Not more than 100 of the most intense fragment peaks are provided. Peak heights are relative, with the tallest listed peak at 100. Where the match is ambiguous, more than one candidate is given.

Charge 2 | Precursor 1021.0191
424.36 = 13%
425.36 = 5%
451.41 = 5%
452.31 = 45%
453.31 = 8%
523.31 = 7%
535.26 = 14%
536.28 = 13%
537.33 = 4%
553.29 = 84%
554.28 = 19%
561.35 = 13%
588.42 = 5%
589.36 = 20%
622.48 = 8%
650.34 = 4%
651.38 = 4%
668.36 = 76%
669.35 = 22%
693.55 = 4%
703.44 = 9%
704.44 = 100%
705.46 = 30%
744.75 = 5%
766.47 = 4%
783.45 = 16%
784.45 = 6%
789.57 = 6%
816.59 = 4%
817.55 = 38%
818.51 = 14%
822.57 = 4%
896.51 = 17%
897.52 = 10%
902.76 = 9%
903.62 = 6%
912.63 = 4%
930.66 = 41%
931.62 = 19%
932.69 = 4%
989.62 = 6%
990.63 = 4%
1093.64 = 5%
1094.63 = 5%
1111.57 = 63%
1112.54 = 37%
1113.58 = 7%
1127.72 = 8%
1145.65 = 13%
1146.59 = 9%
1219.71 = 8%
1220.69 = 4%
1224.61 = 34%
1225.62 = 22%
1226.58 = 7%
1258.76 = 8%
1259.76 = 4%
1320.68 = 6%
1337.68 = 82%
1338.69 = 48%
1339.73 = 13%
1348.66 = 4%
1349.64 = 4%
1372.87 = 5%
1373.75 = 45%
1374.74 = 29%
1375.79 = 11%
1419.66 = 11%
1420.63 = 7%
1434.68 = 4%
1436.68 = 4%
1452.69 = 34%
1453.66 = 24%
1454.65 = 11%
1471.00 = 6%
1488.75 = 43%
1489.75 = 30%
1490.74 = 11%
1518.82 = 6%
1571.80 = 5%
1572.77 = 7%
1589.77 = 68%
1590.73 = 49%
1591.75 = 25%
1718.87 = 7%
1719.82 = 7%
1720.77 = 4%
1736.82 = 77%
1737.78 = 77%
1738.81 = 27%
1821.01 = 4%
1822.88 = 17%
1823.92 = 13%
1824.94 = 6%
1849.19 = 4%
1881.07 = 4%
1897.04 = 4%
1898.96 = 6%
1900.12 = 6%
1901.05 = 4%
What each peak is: 553.29 y4+ | 668.36 y5+ +D | 783.45 y6+ +D | 896.51 y7+ +L | 1111.57 y9+ +SQ | 1224.61 y10+ +L | 1337.68 y11+ +L | 1452.69 y12+ +D | 1589.77 y13+ +H | 452.31 b1+ +(itraq8)-F | 589.36 b2+ +H | 704.44 b3+ +D | 817.55 b4+ +L | 930.66 b5+ +L | 1145.65 b7+ +SQ | 1258.76 b8+ +L | 1373.75 b9+ +D | 1488.75 b10+ +D | 535.26 y4-H2O+ | 650.34 y5-H2O+ | 651.38 y5-NH3+ | 1093.64 y9-H2O+ | 1320.68 y11-NH3+ | 1434.68 y12-H2O+ | 1571.80 y13-H2O+ | 1572.77 y13-NH3+ | 912.63 b5-H2O+ | 1127.72 b7-H2O+ | 424.36 a1+ | 561.35 a2+ | 789.57 a4+ | 989.62 a6+ | 453.31 b1+ isotope | 554.28 y4+ isotope | 669.35 y5+ isotope | 705.46 b3+ isotope | 784.45 y6+ isotope | 818.51 b4+ isotope | 897.52 y7+ isotope | 931.62 b5+ isotope | 1112.54 y9+ isotope | 1146.59 b7+ isotope | 1225.62 y10+ isotope | 1259.76 b8+ isotope | 1338.69 y11+ isotope | 1374.74 b9+ isotope | 1453.66 y12+ isotope | 1489.75 b10+ isotope | 1590.73 y13+ isotope
Leading candidate: (itraq8)-FHDLLSQLDDQYSR - 99%
Modifications: an iTRAQ 8-plex tag on the N-terminus | Precursor mass error: +0.8 ppm | Intensity explained: 72% | Bonds covered: 9 of 13 | Precursor neutral mass: 2040.024 Da

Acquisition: The sample was prepared from Rattus rattus. Sample details: material: INS-1E insulinoma cells; strain: INS-1E. Protease for the digest: trypsin. For these measurements the instrument was LTQ Orbitrap Velos and fragmentation was done by CID. Fragment m/z values are accurate only to about 0.5.